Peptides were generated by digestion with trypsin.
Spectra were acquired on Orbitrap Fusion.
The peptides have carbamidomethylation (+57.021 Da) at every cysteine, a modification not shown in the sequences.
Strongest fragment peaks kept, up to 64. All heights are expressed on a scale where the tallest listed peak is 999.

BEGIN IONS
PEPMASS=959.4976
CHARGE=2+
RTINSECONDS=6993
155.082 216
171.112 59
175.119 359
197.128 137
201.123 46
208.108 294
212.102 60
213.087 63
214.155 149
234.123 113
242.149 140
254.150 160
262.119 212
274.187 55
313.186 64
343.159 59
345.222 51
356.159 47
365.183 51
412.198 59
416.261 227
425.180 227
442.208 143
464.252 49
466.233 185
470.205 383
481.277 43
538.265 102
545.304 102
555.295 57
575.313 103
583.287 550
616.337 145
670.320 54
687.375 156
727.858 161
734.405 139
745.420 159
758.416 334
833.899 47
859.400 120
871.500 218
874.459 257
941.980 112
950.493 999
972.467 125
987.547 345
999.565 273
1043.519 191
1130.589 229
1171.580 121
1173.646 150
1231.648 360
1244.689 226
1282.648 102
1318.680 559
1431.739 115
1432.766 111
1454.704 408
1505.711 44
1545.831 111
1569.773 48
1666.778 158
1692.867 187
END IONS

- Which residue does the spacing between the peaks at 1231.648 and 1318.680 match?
  Gap of 87.032 observed, consistent with residue mass 87.032 for serine (S).

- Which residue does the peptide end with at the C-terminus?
  Residue: arginine (R).

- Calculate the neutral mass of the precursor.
  The m/z less the proton mass (1.00728), all multiplied by 2, is 1916.981 Da.

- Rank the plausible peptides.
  {"QPFNLSTMQLAAAEAAVR": "near certain"}

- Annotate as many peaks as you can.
  175.12 -> y1 +R | 274.19 -> y2 +V | 345.22 -> y3 +A | 416.26 -> y4 +A | 545.30 -> y5 +E | 616.34 -> y6 +A | 687.38 -> y7 +A | 758.42 -> y8 +A | 871.50 -> y9 +L | 999.57 -> y10 +Q | 1130.59 -> y11 +M | 1231.65 -> y12 +T | 1318.68 -> y13 +S | 1431.74 -> y14 +L | 1692.87 -> y16 +FN | 208.11 -> b2-H2O | 356.16 -> b3-NH3 | 470.21 -> b4-NH3 | 583.29 -> b5-NH3 | 670.32 -> b6-NH3 | 950.49 -> p-H2O^2 | 171.11 -> internal-AV | 201.12 -> internal-LS | 214.16 -> internal-QL-CO | 234.12 -> internal-FN-CO | 242.15 -> internal-QL | 262.12 -> internal-FN | 313.19 -> internal-QLA | 343.16 -> internal-AAAE

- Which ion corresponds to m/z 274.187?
  The signal at m/z 274.187 corresponds to y2, namely the last 2 residues (VR), charge 1+.